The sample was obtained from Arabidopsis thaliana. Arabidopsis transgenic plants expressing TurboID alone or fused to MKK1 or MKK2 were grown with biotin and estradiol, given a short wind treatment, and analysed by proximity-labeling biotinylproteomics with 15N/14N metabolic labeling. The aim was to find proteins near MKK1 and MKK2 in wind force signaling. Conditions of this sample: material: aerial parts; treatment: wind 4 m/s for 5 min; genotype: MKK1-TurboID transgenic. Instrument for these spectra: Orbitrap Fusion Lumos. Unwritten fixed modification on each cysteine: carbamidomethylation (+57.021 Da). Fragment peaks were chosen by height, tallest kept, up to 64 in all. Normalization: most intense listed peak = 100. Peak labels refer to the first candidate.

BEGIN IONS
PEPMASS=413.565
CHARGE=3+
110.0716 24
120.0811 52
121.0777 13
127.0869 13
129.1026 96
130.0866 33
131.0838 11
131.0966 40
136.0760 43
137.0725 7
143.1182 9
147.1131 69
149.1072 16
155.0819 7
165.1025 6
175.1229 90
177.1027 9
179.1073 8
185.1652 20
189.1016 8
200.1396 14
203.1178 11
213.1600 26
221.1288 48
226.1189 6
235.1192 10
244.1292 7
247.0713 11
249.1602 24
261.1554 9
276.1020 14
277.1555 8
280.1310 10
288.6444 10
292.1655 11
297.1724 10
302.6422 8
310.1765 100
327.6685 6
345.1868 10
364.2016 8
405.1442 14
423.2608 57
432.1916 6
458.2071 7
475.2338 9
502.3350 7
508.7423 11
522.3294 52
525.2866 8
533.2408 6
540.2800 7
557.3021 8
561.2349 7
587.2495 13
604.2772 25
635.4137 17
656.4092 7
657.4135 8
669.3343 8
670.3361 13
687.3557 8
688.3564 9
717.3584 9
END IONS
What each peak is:
147.1131 → y1+
310.1765 → y2+
423.2608 → y3+
522.3294 → y4+
635.4137 → y5+
200.1396 → b2+
475.2338 → b4+
604.2772 → b5+
302.6422 → b5++
717.3584 → b6+
129.1026 → y1-H2O+
130.0866 → y1-NH3+
292.1655 → y2-H2O+
458.2071 → b4-NH3+
540.2800 → b5-CH4SO+
587.2495 → b5-NH3+
405.1442 → internal-M[Oxidation]QE
533.2408 → internal-KM[Oxidation]QE
136.0760 → Y immonium
Potential peptides:
1) AKM[Oxidation]QELVLYK 99%
Backbone bonds with an ion: 7 of 9; Observed mass: 1237.673 Da; Residues whose order the peaks leave open: A1-K2, M3-Q4